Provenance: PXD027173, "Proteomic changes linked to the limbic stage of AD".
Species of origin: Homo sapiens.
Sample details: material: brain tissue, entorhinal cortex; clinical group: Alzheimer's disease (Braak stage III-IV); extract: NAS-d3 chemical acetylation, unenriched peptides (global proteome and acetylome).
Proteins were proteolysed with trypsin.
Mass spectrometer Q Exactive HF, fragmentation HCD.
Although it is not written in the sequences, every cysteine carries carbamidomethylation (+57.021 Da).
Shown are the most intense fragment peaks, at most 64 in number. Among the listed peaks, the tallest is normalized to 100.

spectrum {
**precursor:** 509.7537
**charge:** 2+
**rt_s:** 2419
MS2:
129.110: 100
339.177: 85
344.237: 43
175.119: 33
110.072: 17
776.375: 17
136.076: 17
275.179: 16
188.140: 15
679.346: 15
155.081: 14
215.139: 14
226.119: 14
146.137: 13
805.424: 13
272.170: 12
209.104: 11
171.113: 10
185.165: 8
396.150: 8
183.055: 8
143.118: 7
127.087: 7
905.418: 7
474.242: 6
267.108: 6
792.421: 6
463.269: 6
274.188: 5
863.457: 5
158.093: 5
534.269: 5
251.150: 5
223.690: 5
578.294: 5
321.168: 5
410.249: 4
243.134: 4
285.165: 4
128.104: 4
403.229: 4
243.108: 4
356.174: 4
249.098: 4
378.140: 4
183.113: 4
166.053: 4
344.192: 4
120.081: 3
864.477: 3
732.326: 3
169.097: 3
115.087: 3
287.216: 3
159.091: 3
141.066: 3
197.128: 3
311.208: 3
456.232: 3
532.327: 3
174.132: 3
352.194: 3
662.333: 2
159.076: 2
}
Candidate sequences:
1) LENQMEVR, 90%
Molecular formula: C41H71N13O15S
Calculated monoisotopic mass: 1017.4913 Da
Precursor error: +1.5 ppm
Explained intensity: 15%
Cleavages seen: 7 of 7
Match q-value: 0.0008
Protein: Spectrin beta chain, non-erythrocytic 1 (SPTBN1, Q01082)
Residues: 1425-1432
Species: Homo sapiens
Interpreted peaks:
m/z 175.119: y1
m/z 274.188: y2
m/z 403.229: y3
m/z 534.269: y4
m/z 662.333: y5
m/z 776.375: y6
m/z 905.418: y7
m/z 243.134: b2
m/z 158.093: y1-17
m/z 215.139: a2